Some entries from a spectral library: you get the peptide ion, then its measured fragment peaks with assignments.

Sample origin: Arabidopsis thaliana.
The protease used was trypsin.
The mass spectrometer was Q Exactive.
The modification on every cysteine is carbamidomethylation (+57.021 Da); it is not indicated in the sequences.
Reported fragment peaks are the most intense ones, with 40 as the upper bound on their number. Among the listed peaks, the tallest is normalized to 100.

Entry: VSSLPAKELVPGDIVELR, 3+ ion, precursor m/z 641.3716
135.047=27
136.075=18
155.081=6 int PG
159.091=21
159.113=41 a2
160.042=13
173.127=6
175.118=16 y1
176.020=7
178.053=79
187.107=16 b2
202.082=5
210.025=75
212.040=5
217.082=16
235.987=6
256.128=15 b3-H2O
260.041=5
270.107=16 int PGD
278.049=5
288.202=18 y2
355.198=5
369.213=5 b4-H2O
417.244=5 y3
449.273=5
449.752=56 y8 2+
516.315=21 y4
539.321=12 int PAKEL
564.314=5
629.399=19 y5
632.754=5
638.386=43 int PAKELV
668.320=4
693.298=6
744.422=18 y6
801.441=40 y7
812.451=20 b8
898.500=100 y8
925.535=27 b9
1024.601=5 b10
Certainty: 99%